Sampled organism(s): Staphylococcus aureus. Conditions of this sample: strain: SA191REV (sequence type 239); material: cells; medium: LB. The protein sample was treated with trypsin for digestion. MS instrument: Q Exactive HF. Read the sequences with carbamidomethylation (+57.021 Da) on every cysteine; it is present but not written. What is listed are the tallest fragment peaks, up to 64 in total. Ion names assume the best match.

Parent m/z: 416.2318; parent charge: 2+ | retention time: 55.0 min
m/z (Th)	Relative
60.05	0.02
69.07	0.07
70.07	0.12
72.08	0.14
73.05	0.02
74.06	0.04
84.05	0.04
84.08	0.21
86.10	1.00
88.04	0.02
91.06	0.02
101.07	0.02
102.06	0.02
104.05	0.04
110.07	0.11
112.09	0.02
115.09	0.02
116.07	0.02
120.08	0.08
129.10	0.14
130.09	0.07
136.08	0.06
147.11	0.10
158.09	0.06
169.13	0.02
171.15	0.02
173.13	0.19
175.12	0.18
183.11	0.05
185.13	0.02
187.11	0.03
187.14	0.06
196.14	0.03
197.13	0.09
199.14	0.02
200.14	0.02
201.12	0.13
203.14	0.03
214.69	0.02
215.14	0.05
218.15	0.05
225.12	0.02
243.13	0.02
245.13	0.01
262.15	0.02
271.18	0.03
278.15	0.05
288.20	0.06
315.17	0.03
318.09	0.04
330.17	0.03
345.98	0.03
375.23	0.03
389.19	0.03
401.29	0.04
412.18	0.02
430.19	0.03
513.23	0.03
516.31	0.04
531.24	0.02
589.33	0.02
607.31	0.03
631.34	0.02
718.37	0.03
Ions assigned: 60.05 imm. S | 86.10 imm. L/I | 88.04 imm. D | 112.09 imm. R-NH3 | 158.09 y1-NH3 | 173.13 a2 | 175.12 y1 | 183.11 b2-H2O | 201.12 b2 | 271.18 y2-NH3 | 288.20 y2 | 318.09 int(SDD) | 401.29 y3 | 516.31 y4 | 631.34 y5 | 718.37 y6
Potential peptides:
1) ISDDIIR (0.99)
Mods: none
Molecular formula: C35H62N10O13
Precursor mass error: -0.9 ppm
Cleavages seen: 6 of 6
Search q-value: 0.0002
Protein: Small ribosomal subunit protein bS6 (rpsF, P66595)
Protein positions: 82-88
Measured neutral mass: 830.449 Da
Order taken from the database: none